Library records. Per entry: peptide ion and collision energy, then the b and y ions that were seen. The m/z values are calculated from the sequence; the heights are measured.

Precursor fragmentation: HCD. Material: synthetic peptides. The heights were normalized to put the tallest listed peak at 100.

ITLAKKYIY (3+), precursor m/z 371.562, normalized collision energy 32
182.081 (100) [y(1)] / 215.139 (65) [b(2)] / 295.165 (14) [y(2)] / 328.229 (22) [b(6)^2] / 393.231 (14) [y(6)^2] / 449.773 (15) [y(7)^2]
500.297 (15) [y(8)^2] / 586.324 (23) [y(4)] / 714.419 (18) [y(5)] / 785.456 (47) [y(6)] / 818.513 (11) [b(7)]

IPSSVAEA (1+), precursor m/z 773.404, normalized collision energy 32
211.144 (58) [b(2)] / 219.098 (9) [y(2)] / 290.135 (15) [y(3)] / 298.176 (40) [b(3)] / 385.208 (73) [b(4)] / 484.277 (73) [b(5)]
555.314 (63) [b(6)] / 660.320 (100) [y(7)] / 684.356 (51) [b(7)]

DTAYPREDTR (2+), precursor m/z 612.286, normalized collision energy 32
175.119 (4) [y(1)] / 217.082 (2) [b(2)] / 276.167 (100) [y(2)] / 288.119 (4) [b(3)] / 387.199 (1) [y(6)^2] / 468.730 (1) [y(7)^2]
554.773 (22) [y(9)^2] / 833.379 (11) [b(7)] / 948.406 (61) [b(8)]

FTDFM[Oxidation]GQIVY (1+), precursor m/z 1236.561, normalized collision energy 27
249.123 (2) [b(2)] / 364.150 (13) [b(3)] / 658.254 (41) [b(5)] / 715.276 (16) [b(6)] / 843.334 (100) [b(7)] / 873.417 (7) [y(7)]
956.418 (86) [b(8)] / 1055.487 (41) [b(9)]

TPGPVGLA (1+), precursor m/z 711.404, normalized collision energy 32
199.108 (30) [b(2)] / 256.129 (17) [b(3)] / 260.160 (15) [y(3)] / 353.182 (9) [b(4)] / 359.229 (6) [y(4)] / 452.250 (35) [b(5)]
456.282 (67) [y(5)] / 509.272 (17) [b(6)] / 513.303 (50) [y(6)] / 610.356 (100) [y(7)] / 622.356 (31) [b(7)]

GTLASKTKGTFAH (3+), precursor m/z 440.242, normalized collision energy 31
156.077 (100) [y(1)] / 159.076 (15) [b(2)] / 227.114 (9) [y(2)] / 272.160 (3) [b(3)] / 330.677 (2) [y(6)^2] / 374.182 (3) [y(3)]
381.201 (2) [y(7)^2] / 445.248 (10) [y(8)^2] / 475.230 (3) [y(4)] / 488.764 (35) [y(9)^2] / 524.283 (79) [y(10)^2] / 532.251 (23) [y(5)]
558.325 (1) [b(6)] / 580.825 (42) [y(11)^2] / 660.346 (8) [y(6)] / 761.394 (14) [y(7)] / 889.489 (3) [y(8)] / 976.521 (3) [y(9)]

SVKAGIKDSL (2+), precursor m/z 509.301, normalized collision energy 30
132.102 (5) [y(1)] / 187.108 (16) [b(2)] / 219.134 (12) [y(2)] / 315.203 (3) [b(3)] / 334.161 (3) [y(3)] / 386.240 (18) [b(4)]
400.237 (10) [b(8)^2] / 416.250 (100) [y(8)^2] / 443.261 (4) [b(5)] / 443.753 (13) [b(9)^2] / 462.256 (17) [y(4)] / 465.785 (6) [y(9)^2]
556.345 (8) [b(6)] / 575.340 (4) [y(5)] / 632.361 (32) [y(6)] / 684.440 (3) [b(7)] / 703.398 (55) [y(7)] / 799.467 (6) [b(8)]
831.493 (42) [y(8)] / 886.499 (2) [b(9)]

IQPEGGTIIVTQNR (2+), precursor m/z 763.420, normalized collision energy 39
175.119 (28) [y(1)] / 242.150 (35) [b(2)] / 289.162 (9) [y(2)] / 417.220 (13) [y(3)] / 518.268 (42) [y(4)] / 617.337 (56) [y(5)]
642.849 (3) [y(12)^2] / 730.421 (70) [y(6)] / 843.505 (33) [y(7)] / 944.552 (15) [y(8)] / 1001.574 (17) [y(9)] / 1058.595 (84) [y(10)]
1187.638 (38) [y(11)] / 1284.691 (100) [y(12)]

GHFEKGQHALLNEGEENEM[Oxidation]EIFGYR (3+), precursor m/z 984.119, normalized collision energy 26
175.119 (29) [y(1)] / 195.088 (100) [b(2)] / 338.182 (11) [y(2)] / 342.156 (48) [b(3)] / 395.204 (53) [y(3)] / 471.199 (17) [b(4)]
496.738 (57) [b(9)^2] / 542.272 (93) [y(4)] / 553.281 (88) [b(10)^2] / 599.294 (15) [b(5)] / 609.823 (72) [b(11)^2] / 655.356 (17) [y(5)]
666.844 (53) [b(12)^2] / 731.365 (85) [b(13)^2] / 759.876 (19) [b(14)^2] / 784.399 (28) [y(6)] / 824.397 (64) [b(15)^2] / 888.919 (41) [b(16)^2]
921.433 (17) [b(8)] / 931.434 (36) [y(7)] / 945.940 (15) [b(17)^2] / 992.470 (19) [b(9)] / 1010.461 (19) [b(18)^2] / 1060.477 (17) [y(8)]
1083.979 (11) [b(19)^2] / 1105.554 (24) [b(10)] / 1148.500 (15) [b(20)^2] / 1174.520 (39) [y(9)] / 1205.042 (32) [b(21)^2] / 1218.638 (24) [b(11)]
1240.579 (13) [y(21)^2] / 1278.577 (16) [b(22)^2] / 1303.562 (36) [y(10)] / 1305.100 (11) [y(22)^2] / 1378.635 (21) [y(23)^2] / 1489.626 (53) [y(12)]
1618.669 (17) [y(13)] / 1732.712 (23) [y(14)]

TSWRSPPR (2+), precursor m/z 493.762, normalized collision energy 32
175.119 (57) [y(1)] / 189.087 (28) [b(2)] / 272.172 (16) [y(2)] / 306.682 (7) [y(5)^2] / 309.653 (7) [b(5)^2] / 358.180 (11) [b(6)^2]
369.224 (68) [y(3)] / 399.722 (24) [y(6)^2] / 406.706 (6) [b(7)^2] / 443.238 (19) [y(7)^2] / 456.257 (100) [y(4)] / 531.267 (42) [b(4)]
618.299 (43) [b(5)] / 715.352 (7) [b(6)] / 812.405 (19) [b(7)]

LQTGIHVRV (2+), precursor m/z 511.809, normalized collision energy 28
242.150 (33) [b(2)] / 255.661 (2) [y(4)^2] / 274.187 (5) [y(2)] / 340.714 (2) [y(6)^2] / 343.198 (6) [b(3)] / 373.256 (6) [y(3)]
391.238 (19) [y(7)^2] / 400.219 (2) [b(4)] / 453.269 (5) [b(8)^2] / 455.267 (9) [y(8)^2] / 510.315 (20) [y(4)] / 623.399 (5) [y(5)]
650.362 (2) [b(6)] / 680.420 (24) [y(6)] / 749.430 (2) [b(7)] / 781.468 (100) [y(7)] / 909.526 (5) [y(8)]

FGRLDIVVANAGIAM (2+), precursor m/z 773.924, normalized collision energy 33
150.058 (37) [y(1)] / 221.095 (38) [y(2)] / 450.769 (26) [b(8)^2] / 486.287 (33) [b(9)^2] / 543.309 (36) [b(10)^2] / 578.827 (41) [b(11)^2]
589.309 (22) [b(5)] / 607.338 (14) [b(12)^2] / 702.393 (19) [b(6)] / 801.462 (47) [b(7)] / 900.530 (52) [b(8)] / 971.567 (37) [b(9)]
1085.610 (26) [b(10)] / 1156.647 (9) [b(11)] / 1213.669 (100) [b(12)] / 1326.753 (16) [b(13)]

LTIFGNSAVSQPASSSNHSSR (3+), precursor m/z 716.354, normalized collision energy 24
175.119 (1) [y(1)] / 215.139 (30) [b(2)] / 328.223 (9) [b(3)] / 349.183 (3) [y(3)] / 431.194 (2) [y(8)^2] / 475.292 (6) [b(4)]
486.242 (2) [y(4)] / 515.239 (30) [y(10)^2] / 532.313 (1) [b(5)] / 579.268 (4) [y(11)^2] / 600.285 (2) [y(5)] / 622.784 (23) [y(12)^2]
646.356 (2) [b(6)] / 672.319 (22) [y(13)^2] / 687.317 (4) [y(6)] / 707.837 (24) [y(14)^2] / 733.388 (2) [b(7)] / 751.353 (24) [y(15)^2]
774.349 (6) [y(7)] / 804.425 (2) [b(8)] / 808.375 (20) [y(16)^2] / 836.885 (88) [y(17)^2] / 861.381 (10) [y(8)] / 903.493 (2) [b(9)]
910.420 (100) [y(18)^2] / 932.418 (3) [y(9)] / 966.962 (34) [y(19)^2] / 1017.485 (7) [y(20)^2] / 1029.471 (42) [y(10)] / 1118.584 (1) [b(11)]
1157.529 (3) [y(11)] / 1244.561 (8) [y(12)] / 1343.630 (2) [y(13)]

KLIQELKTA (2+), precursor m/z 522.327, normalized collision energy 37
191.103 (100) [y(2)] / 242.186 (62) [b(2)] / 319.198 (46) [y(3)] / 355.270 (23) [b(3)] / 432.282 (15) [y(4)] / 477.803 (15) [b(8)^2]
483.329 (8) [b(4)] / 561.324 (12) [y(5)] / 612.372 (42) [b(5)] / 689.383 (15) [y(6)] / 725.456 (50) [b(6)] / 802.467 (27) [y(7)]
853.551 (31) [b(7)] / 915.551 (12) [y(8)]